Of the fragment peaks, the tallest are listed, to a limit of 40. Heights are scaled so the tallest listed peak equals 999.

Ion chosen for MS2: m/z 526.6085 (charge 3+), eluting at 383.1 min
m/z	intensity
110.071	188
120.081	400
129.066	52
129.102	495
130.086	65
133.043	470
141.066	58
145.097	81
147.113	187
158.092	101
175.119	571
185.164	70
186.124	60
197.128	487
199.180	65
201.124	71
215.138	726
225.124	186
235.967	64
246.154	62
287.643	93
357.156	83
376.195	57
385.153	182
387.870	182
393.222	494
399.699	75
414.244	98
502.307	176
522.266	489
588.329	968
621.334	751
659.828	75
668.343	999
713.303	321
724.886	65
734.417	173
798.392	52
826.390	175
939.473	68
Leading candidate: ELC(+57.02)GDRIIVEFAR [very strong]
Chemical formula: C68H112N20O21S
Matched intensity: 76%
Backbone bonds with an ion: 10 of 12
Peak annotations: 120.081 is Imm-F | 133.043 is Imm-C(cam) | 158.092 is y1-NH3+ | 175.119 is y1+ | 215.138 is a2+ | 225.124 is b2-H2O+ | 246.154 is y2+ | 357.156 is b6-H2O++ | 376.195 is y3-NH3+ | 385.153 is b3-H2O+ | 393.222 is y3+ | 502.307 is y8++ | 522.266 is y4+ | 588.329 is y10++ | 621.334 is y5+ | 659.828 is y11-NH3++ | 668.343 is y11++ | 713.303 is b6-H2O+ | 724.886 is y12++ | 734.417 is y6+ | 826.390 is b7-H2O+ | 939.473 is b8-H2O+

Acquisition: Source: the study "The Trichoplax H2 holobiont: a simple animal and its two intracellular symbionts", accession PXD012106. The sample derives from Trichoplax sp. H2. Experimental condition: material: whole animals. The digest was prepared with trypsin. Instrument and fragmentation method: Q Exactive, HCD.